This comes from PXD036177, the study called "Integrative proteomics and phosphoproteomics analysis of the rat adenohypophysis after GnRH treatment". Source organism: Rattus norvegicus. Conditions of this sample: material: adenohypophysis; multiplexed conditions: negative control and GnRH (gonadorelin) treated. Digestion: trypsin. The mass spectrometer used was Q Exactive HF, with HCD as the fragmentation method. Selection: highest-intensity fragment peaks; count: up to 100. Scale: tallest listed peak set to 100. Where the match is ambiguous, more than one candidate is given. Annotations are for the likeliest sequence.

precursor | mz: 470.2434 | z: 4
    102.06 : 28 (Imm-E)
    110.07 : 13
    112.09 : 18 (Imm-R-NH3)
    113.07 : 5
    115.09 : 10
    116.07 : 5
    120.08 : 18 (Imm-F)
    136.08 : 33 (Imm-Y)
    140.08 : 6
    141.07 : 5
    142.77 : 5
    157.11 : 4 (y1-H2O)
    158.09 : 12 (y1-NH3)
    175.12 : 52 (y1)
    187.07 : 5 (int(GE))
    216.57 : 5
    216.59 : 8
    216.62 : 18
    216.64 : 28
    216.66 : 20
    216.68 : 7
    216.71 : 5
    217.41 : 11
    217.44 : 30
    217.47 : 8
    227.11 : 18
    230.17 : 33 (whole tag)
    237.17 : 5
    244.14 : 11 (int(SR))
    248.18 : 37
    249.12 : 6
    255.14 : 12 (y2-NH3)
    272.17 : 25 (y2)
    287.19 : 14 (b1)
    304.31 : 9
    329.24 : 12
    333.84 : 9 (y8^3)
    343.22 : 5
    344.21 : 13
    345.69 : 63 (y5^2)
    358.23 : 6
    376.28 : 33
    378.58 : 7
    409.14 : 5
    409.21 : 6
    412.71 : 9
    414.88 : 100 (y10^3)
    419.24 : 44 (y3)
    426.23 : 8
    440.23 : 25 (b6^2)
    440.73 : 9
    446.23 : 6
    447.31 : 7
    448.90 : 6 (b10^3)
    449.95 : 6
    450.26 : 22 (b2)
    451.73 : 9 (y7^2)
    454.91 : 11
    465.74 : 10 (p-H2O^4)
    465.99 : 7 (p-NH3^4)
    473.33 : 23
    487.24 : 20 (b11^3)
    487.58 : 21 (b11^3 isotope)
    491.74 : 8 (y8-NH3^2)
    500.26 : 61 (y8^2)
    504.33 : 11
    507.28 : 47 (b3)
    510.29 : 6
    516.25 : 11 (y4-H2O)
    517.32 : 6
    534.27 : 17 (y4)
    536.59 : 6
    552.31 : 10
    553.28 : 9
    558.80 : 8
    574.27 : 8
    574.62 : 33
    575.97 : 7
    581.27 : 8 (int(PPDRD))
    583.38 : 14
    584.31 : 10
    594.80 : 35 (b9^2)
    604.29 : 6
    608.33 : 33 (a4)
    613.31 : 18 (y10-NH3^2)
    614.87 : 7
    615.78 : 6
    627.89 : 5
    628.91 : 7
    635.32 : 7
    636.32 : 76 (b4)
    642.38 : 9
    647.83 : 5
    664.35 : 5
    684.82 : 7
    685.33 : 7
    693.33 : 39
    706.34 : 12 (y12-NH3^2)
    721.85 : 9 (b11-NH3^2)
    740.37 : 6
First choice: [+229.1629]-GYGESRPPDRDFPR (confidence 99%)
Molecular formula: C79[13C]4H125N24[15N]O25; Calculated monoisotopic mass: 1876.9383 Da; Precursor error: +3.3 ppm; Cleavages seen: 11 of 13; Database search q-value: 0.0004; Protein: Biphenyl hydrolase like (Bphl, F7FBS0); Location: 98-111; Organism: Rattus norvegicus; Neutral mass: 1876.944 Da